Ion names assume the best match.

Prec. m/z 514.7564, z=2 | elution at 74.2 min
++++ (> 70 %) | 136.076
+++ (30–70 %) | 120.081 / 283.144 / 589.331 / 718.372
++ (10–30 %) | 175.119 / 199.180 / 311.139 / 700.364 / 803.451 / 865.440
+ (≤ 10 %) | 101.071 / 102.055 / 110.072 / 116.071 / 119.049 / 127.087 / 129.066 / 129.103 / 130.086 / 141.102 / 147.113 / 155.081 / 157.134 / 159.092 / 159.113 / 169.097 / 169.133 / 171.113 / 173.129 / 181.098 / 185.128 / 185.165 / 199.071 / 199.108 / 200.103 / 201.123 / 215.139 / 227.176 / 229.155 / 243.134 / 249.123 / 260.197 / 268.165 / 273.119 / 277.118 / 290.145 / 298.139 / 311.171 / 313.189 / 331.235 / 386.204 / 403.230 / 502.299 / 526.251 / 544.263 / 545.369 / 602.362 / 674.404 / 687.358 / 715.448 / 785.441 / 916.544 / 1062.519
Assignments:
imm(Y): 136.076
a2: 283.144
y6: 718.372
imm(F): 120.081
y5: 589.331
y1: 175.119
y7: 865.440
y6-18: 700.364
b2: 311.139
y3: 403.230
y4: 502.299
internal-FE-28: 249.123
internal-FE: 277.118
imm(E): 102.055
y2: 290.145
y3-17: 386.204
y2-17: 273.119
Assignment: YFESVLDR
Estimated probability: 99%
Modified residues: none; Molecular formula: C47H69N11O15; Calculated monoisotopic mass: 1027.4975 Da; Mass error: +0.8 ppm; Intensity explained: 73%; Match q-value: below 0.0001; Taxon: Homo sapiens; Observed mass: 1027.498 Da; Order taken from the database: none
Likely also present: IIEETLALK/2 at m/z 515.31, with y1 147.113, b2 227.176, y2 260.197, y3 331.235, y5 545.369, y6 674.404, y7 803.451

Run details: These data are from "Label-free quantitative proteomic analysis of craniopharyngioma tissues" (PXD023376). Organism of origin: Homo sapiens. Frozen tumor tissue digested with trypsin; label-free nanoLC-MS/MS on Ultimate 3000 RSLC with EASY-Spray C18 50 cm column coupled to Q Exactive Plus, data-dependent top-15 HCD acquisition. The sample: material: tumor tissue; clinical group: papillary craniopharyngioma. For digestion, trypsin was used. Mass spectrometer: Q Exactive Plus. Fragmentation method: HCD.